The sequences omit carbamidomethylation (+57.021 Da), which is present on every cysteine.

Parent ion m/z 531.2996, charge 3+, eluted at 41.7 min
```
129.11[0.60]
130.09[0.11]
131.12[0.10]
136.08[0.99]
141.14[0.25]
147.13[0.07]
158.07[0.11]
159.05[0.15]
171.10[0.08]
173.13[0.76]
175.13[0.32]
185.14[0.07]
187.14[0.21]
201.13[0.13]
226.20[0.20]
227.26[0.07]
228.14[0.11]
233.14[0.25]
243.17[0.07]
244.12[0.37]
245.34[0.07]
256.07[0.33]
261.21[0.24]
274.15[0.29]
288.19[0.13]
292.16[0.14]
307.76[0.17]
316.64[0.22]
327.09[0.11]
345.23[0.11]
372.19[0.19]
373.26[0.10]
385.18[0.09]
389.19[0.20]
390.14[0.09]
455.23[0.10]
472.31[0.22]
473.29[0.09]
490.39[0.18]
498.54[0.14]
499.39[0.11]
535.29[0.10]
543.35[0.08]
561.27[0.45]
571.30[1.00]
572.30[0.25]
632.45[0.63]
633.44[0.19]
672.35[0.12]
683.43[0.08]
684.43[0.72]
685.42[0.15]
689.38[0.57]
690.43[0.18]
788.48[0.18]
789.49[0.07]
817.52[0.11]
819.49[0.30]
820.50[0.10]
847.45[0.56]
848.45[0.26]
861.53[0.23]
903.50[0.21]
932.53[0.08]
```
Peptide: ARVEDIYLPYKPK
Assignment confidence: 99%
Alternatives: nothing close
Error: -0.0 ppm
Explained intensity: 44%
Bond coverage: 10 of 12
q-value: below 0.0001
Interpreted peaks: 129.11: y(1)-H2O, 136.08: imm. Y, 147.13: y(1), 226.20: y(2)-H2O, 228.14: b(2), 244.12: y(2), 327.09: b(3), 372.19: y(3), 455.23: y(7)²⁺, 535.29: y(4), 543.35: a(5), 571.30: b(5), 572.30: b(5) isotope, 632.45: y(5), 684.43: b(6), 685.42: b(6) isotope, 847.45: b(7), 848.45: b(7) isotope, 932.53: a(8)

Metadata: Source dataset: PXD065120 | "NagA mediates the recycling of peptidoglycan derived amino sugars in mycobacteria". Source species: Mycolicibacterium smegmatis. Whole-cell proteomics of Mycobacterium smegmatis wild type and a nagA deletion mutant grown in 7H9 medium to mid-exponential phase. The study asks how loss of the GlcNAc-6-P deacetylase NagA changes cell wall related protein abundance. Sample details: material: whole cells; medium: Middlebrook 7H9; time: mid-exponential phase (OD600 0.8); genotype: wild type. Digestion protease: trypsin. Measured on Orbitrap Fusion. Fragment m/z values are accurate only to about 0.5.